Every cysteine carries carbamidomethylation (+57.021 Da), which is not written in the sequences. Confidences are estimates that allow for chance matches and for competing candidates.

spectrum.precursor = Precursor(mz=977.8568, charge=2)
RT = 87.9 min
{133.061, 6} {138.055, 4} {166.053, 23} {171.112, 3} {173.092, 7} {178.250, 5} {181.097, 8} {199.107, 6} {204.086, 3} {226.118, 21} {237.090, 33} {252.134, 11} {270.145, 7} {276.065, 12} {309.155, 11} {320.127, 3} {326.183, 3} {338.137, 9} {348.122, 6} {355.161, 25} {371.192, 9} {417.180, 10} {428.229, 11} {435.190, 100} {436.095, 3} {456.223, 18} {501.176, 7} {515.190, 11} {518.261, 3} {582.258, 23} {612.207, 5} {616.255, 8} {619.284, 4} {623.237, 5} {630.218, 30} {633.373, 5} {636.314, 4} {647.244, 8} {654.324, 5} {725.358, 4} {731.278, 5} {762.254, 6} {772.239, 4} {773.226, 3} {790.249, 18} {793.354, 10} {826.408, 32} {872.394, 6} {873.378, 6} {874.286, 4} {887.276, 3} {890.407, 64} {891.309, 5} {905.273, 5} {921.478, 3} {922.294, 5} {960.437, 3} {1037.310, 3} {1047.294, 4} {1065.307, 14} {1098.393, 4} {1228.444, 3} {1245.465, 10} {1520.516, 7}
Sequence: DCPQECDCPPNFPTAM(ox) (very high, 99%)
Modified residues: oxidation on M16
Molecular formula: C78H115N21O30S4
Intensity explained: 83%
Protein match: Fibromodulin (FMOD, Q06828)
Species: Homo sapiens
Observed mass: 1953.699 Da
Specificity: one end was not made by the enzyme
Order taken from the database: D1-C2, P3-Q4, P10-N11
Annotation: 166.053 = y1 | 171.112 = int. PT-CO | 173.092 = y2-CH4SO | 181.097 = int. PT-H2O | 199.107 = int. PT | 226.118 = int. PQ | 237.090 = y2 | 252.134 = int. PTA-H2O | 270.145 = int. PTA | 276.065 = b2 | 309.155 = int. PPN | 320.127 = y3-H2O | 338.137 = y3 | 355.161 = int. PQE | 371.192 = y4-CH4SO | 417.180 = y4-H2O | 435.190 = y4 | 436.095 = int. CDC | 456.223 = int. PPNF | 501.176 = b4 | 515.190 = int. CPQE | 518.261 = y5-CH4SO | 582.258 = y5 | 612.207 = b5-H2O | 630.218 = b5 | 654.324 = int. PPNFPT | 762.254 = a6 | 772.239 = b6-H2O | 773.226 = b6-NH3 | 790.249 = b6 | 793.354 = y7 | 826.408 = y8-CH4SO | 872.394 = y8-H2O | 873.378 = y8-NH3 | 890.407 = y8 | 905.273 = b7 | 1037.310 = a8 | 1047.294 = b8-H2O | 1065.307 = b8 | 1520.516 = b12

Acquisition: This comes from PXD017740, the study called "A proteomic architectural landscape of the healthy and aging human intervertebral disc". This one is from Homo sapiens. The sample: material: intervertebral disc; extract: 4M guanidine hydrochloride extract, tryptic peptides; fraction: high pH reversed-phase fraction 2. The digesting enzyme was trypsin. These are HCD spectra acquired on Orbitrap Fusion Lumos.